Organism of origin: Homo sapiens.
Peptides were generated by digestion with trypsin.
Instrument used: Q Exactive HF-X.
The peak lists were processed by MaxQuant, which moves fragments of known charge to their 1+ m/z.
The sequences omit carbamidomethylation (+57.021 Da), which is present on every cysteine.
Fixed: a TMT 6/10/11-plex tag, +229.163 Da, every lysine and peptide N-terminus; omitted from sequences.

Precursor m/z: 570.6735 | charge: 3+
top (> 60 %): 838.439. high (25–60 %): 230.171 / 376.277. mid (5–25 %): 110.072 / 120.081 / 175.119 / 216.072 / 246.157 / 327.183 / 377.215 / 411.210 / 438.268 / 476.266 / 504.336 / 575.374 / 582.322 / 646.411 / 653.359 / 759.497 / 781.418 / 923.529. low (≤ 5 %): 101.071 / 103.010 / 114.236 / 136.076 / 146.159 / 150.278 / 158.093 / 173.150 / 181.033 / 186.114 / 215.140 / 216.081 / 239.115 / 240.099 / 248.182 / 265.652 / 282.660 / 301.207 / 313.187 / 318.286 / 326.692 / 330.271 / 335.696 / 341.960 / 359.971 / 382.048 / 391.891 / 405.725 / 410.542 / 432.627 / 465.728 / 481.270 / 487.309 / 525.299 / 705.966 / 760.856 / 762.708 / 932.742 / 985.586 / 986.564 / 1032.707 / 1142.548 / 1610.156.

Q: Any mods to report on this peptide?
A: Nope.

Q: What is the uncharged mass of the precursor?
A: First m/z − 1.00728, then × 3: 1708.999 Da.

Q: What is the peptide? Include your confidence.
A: AHSGAQGLLAAQK
ID confidence: high

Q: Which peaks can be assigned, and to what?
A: 838.439: b7+ | 230.171: intact tag | 376.277: y1+ | 781.418: b6+ | 582.322: b4+ | 646.411: y4+ | 575.374: y3+ | 504.336: y2+ | 327.183: b5++ | 110.072: immonium H | 653.359: b5+ | 411.210: b7-NH3++ | 759.497: y5+ | 476.266: b8++ | 438.268: b2+ | 101.071: immonium Q | 301.207: b1+ | 487.309: y2-NH3+ | 282.660: b4-H2O++ | 525.299: b3+

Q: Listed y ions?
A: y1, y2, y3, y4 and y5.

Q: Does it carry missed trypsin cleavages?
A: Missed cleavages: none.